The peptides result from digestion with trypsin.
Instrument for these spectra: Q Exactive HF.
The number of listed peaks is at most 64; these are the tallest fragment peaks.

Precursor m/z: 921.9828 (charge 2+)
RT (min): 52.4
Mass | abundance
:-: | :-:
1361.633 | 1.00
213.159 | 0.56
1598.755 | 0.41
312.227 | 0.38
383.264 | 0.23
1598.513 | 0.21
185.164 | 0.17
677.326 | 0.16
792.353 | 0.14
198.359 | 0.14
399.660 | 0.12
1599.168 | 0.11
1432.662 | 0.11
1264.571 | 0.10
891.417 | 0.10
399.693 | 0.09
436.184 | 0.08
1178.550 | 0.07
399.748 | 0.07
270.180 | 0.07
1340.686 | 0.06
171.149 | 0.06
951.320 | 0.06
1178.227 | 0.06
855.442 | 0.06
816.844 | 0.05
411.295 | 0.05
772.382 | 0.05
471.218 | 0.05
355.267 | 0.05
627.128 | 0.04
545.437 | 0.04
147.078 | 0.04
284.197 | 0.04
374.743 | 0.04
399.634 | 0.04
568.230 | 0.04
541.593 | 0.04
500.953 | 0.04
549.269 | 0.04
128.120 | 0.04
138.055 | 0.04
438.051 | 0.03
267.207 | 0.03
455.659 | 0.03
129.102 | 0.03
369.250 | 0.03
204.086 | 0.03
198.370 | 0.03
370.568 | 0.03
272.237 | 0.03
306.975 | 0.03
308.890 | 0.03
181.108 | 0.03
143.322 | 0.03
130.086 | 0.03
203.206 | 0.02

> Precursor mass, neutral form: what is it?
First m/z − 1.00728, then × 2: 1841.951 Da.

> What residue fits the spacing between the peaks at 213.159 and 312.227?
Observed 99.068, residue mass 99.068, matched to valine (V).

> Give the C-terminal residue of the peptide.
The residue is lysine (K).

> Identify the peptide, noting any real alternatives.
VLVVAPSNTAVDQLC[+57.0215]EK, 99%

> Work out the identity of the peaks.
y1-H2O: 129.102
y1-NH3: 130.086
a2: 185.164
b2: 213.159
VVA internal: 270.180
b3: 312.227
LVVA internal: 383.264
b4: 411.295
y3: 436.184
PSNTA internal: 471.218
y4: 549.269
y5: 677.326
y6: 792.353
y7: 891.417
y11: 1264.571
y12: 1361.633
y13: 1432.662